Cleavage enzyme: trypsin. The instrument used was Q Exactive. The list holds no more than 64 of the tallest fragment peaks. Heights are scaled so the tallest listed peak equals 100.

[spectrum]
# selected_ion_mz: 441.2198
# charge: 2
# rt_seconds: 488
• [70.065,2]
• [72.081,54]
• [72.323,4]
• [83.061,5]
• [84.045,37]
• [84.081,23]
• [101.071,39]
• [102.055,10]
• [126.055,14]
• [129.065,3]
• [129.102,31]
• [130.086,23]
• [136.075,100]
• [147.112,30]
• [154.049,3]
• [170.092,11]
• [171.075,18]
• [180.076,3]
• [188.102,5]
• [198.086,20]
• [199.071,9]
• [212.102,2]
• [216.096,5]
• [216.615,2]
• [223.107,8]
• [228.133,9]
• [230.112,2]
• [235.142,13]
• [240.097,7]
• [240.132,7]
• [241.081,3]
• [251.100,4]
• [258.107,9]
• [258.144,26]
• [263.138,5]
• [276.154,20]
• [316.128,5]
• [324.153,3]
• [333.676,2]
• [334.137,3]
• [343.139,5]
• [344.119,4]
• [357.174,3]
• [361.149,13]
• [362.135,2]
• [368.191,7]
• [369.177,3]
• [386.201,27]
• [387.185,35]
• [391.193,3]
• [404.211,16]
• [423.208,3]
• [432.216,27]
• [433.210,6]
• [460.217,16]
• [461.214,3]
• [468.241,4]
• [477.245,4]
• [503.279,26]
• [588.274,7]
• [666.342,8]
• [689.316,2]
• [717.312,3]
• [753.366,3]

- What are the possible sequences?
  QSYVQEK
Match confidence: almost certain

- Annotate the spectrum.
  72.081	immonium V
84.045	immonium E-H2O
84.081	immonium K-NH3
101.071	a1
102.055	immonium E
129.102	y1-H2O
130.086	y1-NH3
136.075	immonium Y
147.112	y1
188.102	a2
198.086	b2-H2O
199.071	b2-NH3
216.096	b2
223.107	int(SY-CO)
228.133	int(VQ)
230.112	int(QE-CO)
235.142	int(YV-CO)
240.097	int(QE-H2O)
251.100	int(SY)
258.107	int(QE)
258.144	y2-H2O
263.138	int(YV)
276.154	y2
333.676	y5 2+
357.174	int(VQE)
361.149	b3-H2O
362.135	b3-NH3
386.201	y3-H2O
387.185	y3-NH3
391.193	int(YVQ)
404.211	y3
432.216	p-H2O 2+
460.217	b4-H2O
503.279	y4
588.274	b5-H2O
666.342	y5
717.312	b6-H2O
753.366	y6

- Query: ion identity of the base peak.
  m/z: 136.075 | Ion: immonium Y | Description: the immonium ion of tyrosine

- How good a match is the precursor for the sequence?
  The expected m/z is 441.2218, making the error -4.5 ppm.